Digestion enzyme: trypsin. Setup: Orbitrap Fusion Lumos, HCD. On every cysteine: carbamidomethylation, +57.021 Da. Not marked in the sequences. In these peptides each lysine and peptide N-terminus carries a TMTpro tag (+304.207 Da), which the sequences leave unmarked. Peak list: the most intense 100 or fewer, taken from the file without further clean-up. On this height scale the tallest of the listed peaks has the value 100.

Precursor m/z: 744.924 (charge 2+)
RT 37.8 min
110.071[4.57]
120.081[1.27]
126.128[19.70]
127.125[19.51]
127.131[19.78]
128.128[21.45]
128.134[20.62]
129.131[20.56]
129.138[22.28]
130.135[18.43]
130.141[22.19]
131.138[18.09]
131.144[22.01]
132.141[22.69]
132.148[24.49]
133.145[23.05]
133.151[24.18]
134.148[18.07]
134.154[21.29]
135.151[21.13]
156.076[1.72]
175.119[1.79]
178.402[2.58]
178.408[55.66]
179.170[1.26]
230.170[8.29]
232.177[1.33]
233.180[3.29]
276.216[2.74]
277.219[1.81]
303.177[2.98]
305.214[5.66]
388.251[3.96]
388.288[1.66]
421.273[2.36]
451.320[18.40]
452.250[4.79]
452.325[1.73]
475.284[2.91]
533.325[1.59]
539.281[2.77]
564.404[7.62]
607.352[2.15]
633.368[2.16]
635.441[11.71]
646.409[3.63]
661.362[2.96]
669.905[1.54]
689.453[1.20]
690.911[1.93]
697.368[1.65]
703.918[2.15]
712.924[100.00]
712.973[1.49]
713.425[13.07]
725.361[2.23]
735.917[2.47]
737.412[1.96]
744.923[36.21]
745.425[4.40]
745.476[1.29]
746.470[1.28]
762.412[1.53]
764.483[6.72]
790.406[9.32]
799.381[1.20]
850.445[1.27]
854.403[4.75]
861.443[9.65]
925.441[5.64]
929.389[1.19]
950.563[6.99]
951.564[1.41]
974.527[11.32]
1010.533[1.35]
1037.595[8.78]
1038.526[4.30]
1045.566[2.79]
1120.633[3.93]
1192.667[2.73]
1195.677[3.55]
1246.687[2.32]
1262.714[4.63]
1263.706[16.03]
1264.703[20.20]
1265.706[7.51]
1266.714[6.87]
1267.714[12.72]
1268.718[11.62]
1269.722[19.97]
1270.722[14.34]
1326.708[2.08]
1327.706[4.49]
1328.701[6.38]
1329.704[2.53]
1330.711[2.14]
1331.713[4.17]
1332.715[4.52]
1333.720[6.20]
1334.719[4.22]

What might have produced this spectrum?
M[Oxidation]SWEALK - 0.99

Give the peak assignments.
reporter ion	126.128
reporter ion	127.125
reporter ion	127.131
reporter ion	128.128
reporter ion	128.134
reporter ion	129.131
reporter ion	129.138
reporter ion	130.135
reporter ion	130.141
reporter ion	131.138
reporter ion	131.144
reporter ion	132.141
reporter ion	132.148
reporter ion	133.145
reporter ion	133.151
reporter ion	134.148
reporter ion	134.154
reporter ion	135.151
intact tag	305.214
y1	451.320
b1	452.250
y1 isotope	452.325
b2-CH4SO	475.284
b2	539.281
y2	564.404
y3	635.441
b3-CH4SO	661.362
a3	697.368
precursor-CH4SO++	712.924
precursor-CH4SO++ isotope	713.425
b3	725.361
precursor-H2O++	735.917
precursor++	744.923
precursor++ isotope	745.425
y4-H2O	746.470
y4	764.483
b4-CH4SO	790.406
b4	854.403
b5-CH4SO	861.443
b5	925.441
y5	950.563
y5 isotope	951.564
b6-CH4SO	974.527
a6	1010.533
y6	1037.595
b6	1038.526

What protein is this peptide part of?
Pre-mRNA-splicing factor CWC22 homolog (CWC22, Q9HCG8), residues 157 to 163.